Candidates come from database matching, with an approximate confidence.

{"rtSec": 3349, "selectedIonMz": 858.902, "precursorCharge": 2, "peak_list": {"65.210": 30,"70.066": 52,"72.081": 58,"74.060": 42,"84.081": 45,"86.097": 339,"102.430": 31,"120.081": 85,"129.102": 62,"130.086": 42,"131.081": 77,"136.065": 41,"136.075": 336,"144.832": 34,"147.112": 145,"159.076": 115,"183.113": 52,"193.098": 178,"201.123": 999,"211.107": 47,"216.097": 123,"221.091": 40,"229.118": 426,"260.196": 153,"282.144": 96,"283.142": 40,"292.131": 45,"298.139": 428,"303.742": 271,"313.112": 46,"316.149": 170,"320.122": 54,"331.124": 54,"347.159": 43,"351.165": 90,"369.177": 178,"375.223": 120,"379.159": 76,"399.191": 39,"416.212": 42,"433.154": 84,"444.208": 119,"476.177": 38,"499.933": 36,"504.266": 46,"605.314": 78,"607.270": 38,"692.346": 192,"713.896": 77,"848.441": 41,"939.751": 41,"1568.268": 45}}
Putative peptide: DLSAGYFDGVSTEDLK (99%)
Mods: none
Calculated monoisotopic mass: 1715.7890 Da
Bond coverage: 11 of 15
Protein's organism: Fructobacillus tropaeoli
Precursor neutral mass: 1715.789 Da
Fragment assignments:
  147.112 y1
  260.196 y2
  375.223 y3
  504.266 y4
  605.314 y5
  692.346 y6
  848.441 y8
  229.118 b2
  316.149 b3
  444.208 b5
  607.270 b6
  129.102 y1-H2O
  130.086 y1-NH3
  416.212 y8-NH3^2
  211.107 b2-H2O
  298.139 b3-H2O
  369.177 b4-H2O
  201.123 a2
  131.081 internal SA-CO
  159.076 internal SA
  193.098 internal GY-CO
  216.097 internal SAG
  221.091 internal GY
  292.131 internal AGY
  320.122 internal FDG
  379.159 internal SAGY
  433.154 internal STED
  72.081 Imm-V
  74.060 Imm-T
  84.081 Imm-K-NH3
  86.097 Imm-L/I
  120.081 Imm-F
  136.075 Imm-Y

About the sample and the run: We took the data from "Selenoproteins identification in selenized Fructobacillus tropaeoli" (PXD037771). The sample analysed here came from Fructobacillus tropaeoli. Experimental condition: strain: CRL 2034; material: cell-free extract; medium: MRSf; time: 24 h growth; extract: size-exclusion chromatography selenium peak fraction, trypsin digest. Digestion enzyme: trypsin. Spectra from Q Exactive HF, fragmentation method HCD.